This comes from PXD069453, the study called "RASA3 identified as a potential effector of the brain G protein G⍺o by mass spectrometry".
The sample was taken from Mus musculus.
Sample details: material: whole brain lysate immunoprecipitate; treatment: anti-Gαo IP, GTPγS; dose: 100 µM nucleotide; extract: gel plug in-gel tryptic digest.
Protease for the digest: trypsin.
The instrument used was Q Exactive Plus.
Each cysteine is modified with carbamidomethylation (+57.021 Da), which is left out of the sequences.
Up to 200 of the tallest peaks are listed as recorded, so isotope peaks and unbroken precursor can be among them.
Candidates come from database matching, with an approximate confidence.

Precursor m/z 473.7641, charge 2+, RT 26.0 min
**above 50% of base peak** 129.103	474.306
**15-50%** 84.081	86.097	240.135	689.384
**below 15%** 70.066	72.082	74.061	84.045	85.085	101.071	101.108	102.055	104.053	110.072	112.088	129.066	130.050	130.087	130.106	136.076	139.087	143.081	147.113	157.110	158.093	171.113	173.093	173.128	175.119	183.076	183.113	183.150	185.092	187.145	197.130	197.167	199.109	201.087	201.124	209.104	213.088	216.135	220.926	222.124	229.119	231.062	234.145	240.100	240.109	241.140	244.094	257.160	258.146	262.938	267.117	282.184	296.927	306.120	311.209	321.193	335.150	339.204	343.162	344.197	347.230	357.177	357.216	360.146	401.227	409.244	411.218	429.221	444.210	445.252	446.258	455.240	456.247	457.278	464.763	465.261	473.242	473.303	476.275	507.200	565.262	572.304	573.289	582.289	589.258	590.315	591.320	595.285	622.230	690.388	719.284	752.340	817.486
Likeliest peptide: EKVNELSK (99%)
Modified residues: none
Molecular formula: C40H71N11O15
Mass error: +0.6 ppm
Cleavages seen: 7 of 7
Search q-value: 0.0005
Taxon: Bos taurus
Order not shown by the fragments: none
Labelled peaks: y1-18 129.103 | imm(K-17) 84.081 | b2-18 240.135 | y6 689.384 | imm(L/I) 86.097 | y1 147.113 | y2 234.145 | y5 590.315 | y1-17 130.087 | imm(V) 72.082 | imm(E-18) 84.045 | a1 102.055 | y3 347.230 | y6 isotope 690.388 | b3-18 339.204 | precursor-17^2 465.261 | internal VNE 343.162 | precursor-18^2 464.763 | internal VNEL 456.247 | y4 476.275 | b2 258.146 | y2-18 216.135 | y5 isotope 591.320 | b5-18 582.289 | y1-18 isotope 130.106 | b3 357.216 | y7^2 409.244 | imm(K-17) isotope 85.085 | y7 817.486 | imm(K) 101.108 | internal NELS 444.210 | y5-17 573.289 | y5-18 572.304 | b2-18 isotope 241.140 | internal NEL 357.177